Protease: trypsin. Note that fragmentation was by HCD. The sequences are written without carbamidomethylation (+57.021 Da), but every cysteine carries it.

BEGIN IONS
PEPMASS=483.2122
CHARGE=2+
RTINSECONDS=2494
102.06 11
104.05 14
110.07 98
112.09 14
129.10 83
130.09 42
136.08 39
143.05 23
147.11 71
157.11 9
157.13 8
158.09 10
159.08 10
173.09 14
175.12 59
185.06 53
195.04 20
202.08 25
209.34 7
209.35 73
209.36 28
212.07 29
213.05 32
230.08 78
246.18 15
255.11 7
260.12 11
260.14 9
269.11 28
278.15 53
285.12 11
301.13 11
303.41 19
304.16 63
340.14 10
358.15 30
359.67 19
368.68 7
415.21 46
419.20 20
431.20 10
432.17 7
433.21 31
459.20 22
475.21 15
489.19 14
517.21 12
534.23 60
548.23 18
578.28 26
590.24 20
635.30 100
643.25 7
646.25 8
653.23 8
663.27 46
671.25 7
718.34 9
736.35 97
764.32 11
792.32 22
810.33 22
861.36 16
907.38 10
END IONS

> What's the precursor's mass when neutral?
The m/z less the proton mass (1.00728), all multiplied by 2, is 964.410 Da.

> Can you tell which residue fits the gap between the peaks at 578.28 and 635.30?
The difference is 57.02, which corresponds to glycine (G), residue mass 57.02.

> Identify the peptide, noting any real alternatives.
DNTGYHMK
P(correct): 99%

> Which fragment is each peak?
147.11  y1
278.15  y2
415.21  y3
578.28  y4
635.30  y5
736.35  y6
368.68  y6^2
230.08  b2
129.10  y1-H2O
130.09  y1-NH3
260.14  y2-H2O
718.34  y6-H2O
359.67  y6-H2O^2
212.07  b2-H2O
213.05  b2-NH3
671.25  b6-NH3
202.08  a2
159.08  internal TG
269.11  internal HM
301.13  internal YH
358.15  internal GYH
432.17  internal YHM
459.20  internal TGYH
489.19  internal GYHM
104.05  immonium M
110.07  immonium H
136.08  immonium Y

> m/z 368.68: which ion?
The ion at m/z 368.68 is y6^2, corresponding to the last 6 residues (TGYHMK), charge 2+.

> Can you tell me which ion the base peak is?
m/z 635.30 is y5: the last 5 residues (GYHMK), charge 1+.